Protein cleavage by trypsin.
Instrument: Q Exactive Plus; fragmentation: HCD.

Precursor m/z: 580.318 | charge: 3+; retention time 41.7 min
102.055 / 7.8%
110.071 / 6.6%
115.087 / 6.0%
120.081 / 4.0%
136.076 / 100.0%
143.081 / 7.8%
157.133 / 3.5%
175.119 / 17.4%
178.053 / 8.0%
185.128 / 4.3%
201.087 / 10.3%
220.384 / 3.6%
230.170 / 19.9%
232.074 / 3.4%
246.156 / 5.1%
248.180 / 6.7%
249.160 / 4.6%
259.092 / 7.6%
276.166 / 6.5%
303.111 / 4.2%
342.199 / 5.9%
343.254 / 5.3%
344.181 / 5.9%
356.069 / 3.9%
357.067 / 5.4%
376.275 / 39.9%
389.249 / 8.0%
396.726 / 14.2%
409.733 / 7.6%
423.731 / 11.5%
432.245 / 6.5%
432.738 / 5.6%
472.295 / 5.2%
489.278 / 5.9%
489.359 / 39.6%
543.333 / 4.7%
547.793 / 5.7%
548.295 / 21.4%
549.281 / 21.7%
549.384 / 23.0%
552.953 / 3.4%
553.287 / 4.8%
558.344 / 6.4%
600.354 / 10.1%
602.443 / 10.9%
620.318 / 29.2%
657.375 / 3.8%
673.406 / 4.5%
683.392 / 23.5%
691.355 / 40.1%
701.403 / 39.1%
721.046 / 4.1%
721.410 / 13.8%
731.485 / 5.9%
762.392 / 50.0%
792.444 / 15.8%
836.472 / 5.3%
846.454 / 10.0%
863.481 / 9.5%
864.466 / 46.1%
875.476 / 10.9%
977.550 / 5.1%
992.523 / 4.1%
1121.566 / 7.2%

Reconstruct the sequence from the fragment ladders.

The precursor, m/z 580.318 with charge state 3+, has neutral mass 1737.932 Da.

Series: y; read from: C-terminus; start: water plus a proton (19.018):
y1 175.119: +156.101 = R
y2 276.166: +101.047 = T
y3 389.249: +113.083 = L/I
y4 549.281: +160.032 = C(+57.02)
y5 620.318: +71.037 = A
y6 691.355: +71.037 = A
y7 762.392: +71.037 = A
y8 875.476: +113.084 = L/I
Step from the last y ion to MH+: 863.46 = a gap, not read here

Reading from the N-terminal end, the b series starts at a proton (1.007):
b1 343.254: +342.247 = L/I with the terminal +229.16
b2 472.295: +129.041 = E
b3 543.333: +71.038 = A
b4 600.354: +57.021 = G
b5 701.403: +101.049 = T
b6 864.466: +163.063 = Y
b7 977.550: +113.084 = L/I

Peptide matched to the spectrum: [+229.1629]-IEAGTYLAAAC[+57.0215]ITR, computed mass 1737.929 Da. The masses do not tell L from I, so that choice is not read from the ladders.

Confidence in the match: high
Explained peaks:
102.055,imm(E)
115.087,internal-AA-CO
136.076,imm(Y)
143.081,internal-AA
157.133,internal-LA-CO
175.119,y1
185.128,internal-LA
201.087,internal-EA
230.170,cleaved tag
232.074,internal-AC[+57.0215]
276.166,y2
303.111,internal-AAC[+57.0215]
343.254,b1
389.249,y3
472.295,b2
543.333,b3
549.281,y4
600.354,b4
620.318,y5
673.406,a5
683.392,b5-H2O
691.355,y6
701.403,b5
762.392,y7
836.472,a6
846.454,b6-H2O
864.466,b6
875.476,y8
977.550,b7
1121.566,y10-H2O